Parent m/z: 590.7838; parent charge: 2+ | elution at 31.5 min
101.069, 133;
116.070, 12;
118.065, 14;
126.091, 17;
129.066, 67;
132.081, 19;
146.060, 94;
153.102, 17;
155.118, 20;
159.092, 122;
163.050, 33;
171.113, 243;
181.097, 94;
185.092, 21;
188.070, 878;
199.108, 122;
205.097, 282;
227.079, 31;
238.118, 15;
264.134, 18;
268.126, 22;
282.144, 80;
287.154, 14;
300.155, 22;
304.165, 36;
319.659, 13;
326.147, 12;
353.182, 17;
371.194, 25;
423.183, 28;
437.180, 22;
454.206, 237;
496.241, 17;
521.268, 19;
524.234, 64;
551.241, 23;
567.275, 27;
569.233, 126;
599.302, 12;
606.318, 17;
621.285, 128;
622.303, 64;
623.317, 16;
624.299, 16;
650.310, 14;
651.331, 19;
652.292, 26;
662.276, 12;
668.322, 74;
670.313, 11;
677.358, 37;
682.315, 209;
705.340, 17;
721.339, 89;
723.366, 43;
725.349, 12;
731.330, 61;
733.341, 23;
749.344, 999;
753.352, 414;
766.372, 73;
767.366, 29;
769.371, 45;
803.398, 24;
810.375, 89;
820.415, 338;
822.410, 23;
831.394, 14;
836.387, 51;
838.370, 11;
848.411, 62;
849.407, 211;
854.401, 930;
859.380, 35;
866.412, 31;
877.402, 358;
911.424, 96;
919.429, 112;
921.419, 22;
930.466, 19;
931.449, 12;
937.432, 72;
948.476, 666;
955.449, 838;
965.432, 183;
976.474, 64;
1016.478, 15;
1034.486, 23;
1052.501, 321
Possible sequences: {"GAPTTAIDQVW, carrying a sodium ion in place of a proton (+21.982 Da) at an undetermined site": 0.90}
Protein: Carbohydrate binding domain cbm49 protein (ACA1_245650, L8GK98) | Residues: 66-76 | Protein's organism: Acanthamoeba castellanii | Precursor neutral mass: 1179.553 Da
Matched peaks: b8+ 749.344 | y7+ 854.401 | y8+ 955.449 | a10+ 948.476 | y6+ 753.352 | b9+ 877.402 | y9+ 1052.501 | y1+ 205.097 | internal-PT-CO 171.113 | a9+ 849.407 | y5+ 682.315 | a2+ 101.069 | internal-PTTAID(na) 621.285 | y4+ 569.233 | immonium W 159.092 | internal-PT 199.108 | internal-PT-H2O 181.097 | internal-PTT-H2O 282.144 | y8-H2O+ 937.432 | b2+ 129.066 | b10+ 976.474 | b8-H2O+ 731.330 | y7-H2O+ 836.387 | y2+ 304.165 | internal-TAID(na) 423.183 | internal-APTT 371.194 | y9-H2O+ 1034.486 | internal-PTT 300.155

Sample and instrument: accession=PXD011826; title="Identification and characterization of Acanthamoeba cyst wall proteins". Sampled organism(s): Acanthamoeba castellanii str. Neff. Sample details: strain: Neff; material: purified mature cyst walls. The protease here was chymotrypsin.